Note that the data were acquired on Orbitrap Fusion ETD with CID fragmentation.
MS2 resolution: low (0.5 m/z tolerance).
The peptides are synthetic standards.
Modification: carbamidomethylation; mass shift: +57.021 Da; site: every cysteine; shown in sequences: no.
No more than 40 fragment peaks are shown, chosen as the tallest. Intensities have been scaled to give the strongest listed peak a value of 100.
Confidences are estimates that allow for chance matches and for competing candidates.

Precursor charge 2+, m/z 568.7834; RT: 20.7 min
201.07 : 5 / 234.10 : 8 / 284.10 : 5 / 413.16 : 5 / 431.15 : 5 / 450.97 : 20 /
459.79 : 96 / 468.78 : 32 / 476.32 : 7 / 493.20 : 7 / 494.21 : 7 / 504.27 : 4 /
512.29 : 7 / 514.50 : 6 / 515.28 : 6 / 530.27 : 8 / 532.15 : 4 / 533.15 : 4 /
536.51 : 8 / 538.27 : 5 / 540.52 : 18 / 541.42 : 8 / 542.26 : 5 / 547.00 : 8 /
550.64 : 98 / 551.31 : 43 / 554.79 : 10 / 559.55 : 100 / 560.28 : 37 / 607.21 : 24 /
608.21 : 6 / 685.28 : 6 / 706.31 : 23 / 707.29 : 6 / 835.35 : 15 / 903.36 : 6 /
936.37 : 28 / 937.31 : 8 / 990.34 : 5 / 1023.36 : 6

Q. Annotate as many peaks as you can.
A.
* 234.10 = y2
* 493.20 = y4
* 607.21 = y5
* 706.31 = y6
* 835.35 = y7
* 936.37 = y8
* 468.78 = y8^2
* 1023.36 = y9
* 201.07 = b2
* 431.15 = b4
* 530.27 = b5
* 903.36 = b8
* 990.34 = b9
* 459.79 = y8-18^2
* 284.10 = b3-18
* 413.16 = b4-18
* 559.55 = prec-18^2
* 608.21 = y5 iso1
* 707.29 = y6 iso1
* 937.31 = y8 iso1

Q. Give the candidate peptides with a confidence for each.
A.
#1 LSTEVNCVSK - firm

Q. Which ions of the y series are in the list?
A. y2, y4, y5, y6, y7, y8 and y9.